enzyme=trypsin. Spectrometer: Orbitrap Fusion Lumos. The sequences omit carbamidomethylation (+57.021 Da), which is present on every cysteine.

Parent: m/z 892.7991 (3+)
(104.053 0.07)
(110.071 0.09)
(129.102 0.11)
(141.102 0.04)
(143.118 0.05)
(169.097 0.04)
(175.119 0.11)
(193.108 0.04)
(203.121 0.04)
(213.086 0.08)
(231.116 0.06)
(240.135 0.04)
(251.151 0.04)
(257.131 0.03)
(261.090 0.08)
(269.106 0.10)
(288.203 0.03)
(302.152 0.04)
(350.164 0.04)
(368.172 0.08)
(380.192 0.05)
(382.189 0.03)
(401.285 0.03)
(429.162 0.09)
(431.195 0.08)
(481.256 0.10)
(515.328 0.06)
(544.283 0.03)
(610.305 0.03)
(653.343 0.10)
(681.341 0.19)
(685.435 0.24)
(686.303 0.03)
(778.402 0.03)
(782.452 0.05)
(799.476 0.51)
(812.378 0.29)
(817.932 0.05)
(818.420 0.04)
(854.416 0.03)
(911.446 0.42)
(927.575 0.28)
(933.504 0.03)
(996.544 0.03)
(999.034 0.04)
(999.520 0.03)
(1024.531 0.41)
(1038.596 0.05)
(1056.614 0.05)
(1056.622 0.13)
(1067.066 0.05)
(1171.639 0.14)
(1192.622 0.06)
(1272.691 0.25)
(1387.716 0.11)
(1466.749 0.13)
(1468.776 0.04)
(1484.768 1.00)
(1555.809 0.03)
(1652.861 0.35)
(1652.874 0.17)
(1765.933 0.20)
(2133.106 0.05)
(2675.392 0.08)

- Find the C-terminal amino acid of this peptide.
  Arginine (R).

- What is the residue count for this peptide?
  The peptide has 24 residues.

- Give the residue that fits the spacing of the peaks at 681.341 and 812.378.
  The peaks are 131.037 apart, matching methionine (M) with residue mass 131.040.

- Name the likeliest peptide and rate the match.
  * GLMELHMVLPAPDTDEKNGLNLLR (99%)

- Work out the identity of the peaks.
  imm. M 104.053; imm. H 110.071; PA-CO internal 141.102; a2 143.118; PA internal 169.097; y1 175.119; MV-CO internal 203.121; PD internal 213.086; MV internal 231.116; LH internal 251.151; ME internal 261.090; HM internal 269.106; y2 288.203; b3 302.152; HMV internal 368.172; ELH internal 380.192; LHM internal 382.189; y3 401.285; PDTD internal 429.162; b4 431.195; LHMV internal 481.256; y4 515.328; b5 544.283; a6 653.343; b6 681.341; y6 685.435; PDTDEK internal 686.303; y14 2+ 778.402; y7-NH3 782.452; y7 799.476; b7 812.378; y15-H2O 2+ 817.932; y15-NH3 2+ 818.420; b8 911.446; y8 927.575; b9 1024.531; y9-H2O 1038.596; y9 1056.614; y19 2+ 1067.066; y10 1171.639; b11 1192.622; y11 1272.691; y12 1387.716; y13-H2O 1466.749; y13 1484.768; y14 1555.809; y15 1652.861; y16 1765.933; y19 2133.106

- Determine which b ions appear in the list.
  b3, b4, b5, b6, b7, b8, b9 and b11.

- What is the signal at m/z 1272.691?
  m/z 1272.691 represents y11, namely the last 11 residues (TDEKNGLNLLR), charge 1+.

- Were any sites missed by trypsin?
  The missed-cleavage count is 1, with no cut after K17.

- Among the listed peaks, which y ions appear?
  y1, y2, y3, y4, y6, y7, y8, y9, y10, y11, y12, y13, y14, y15, y16 and y19.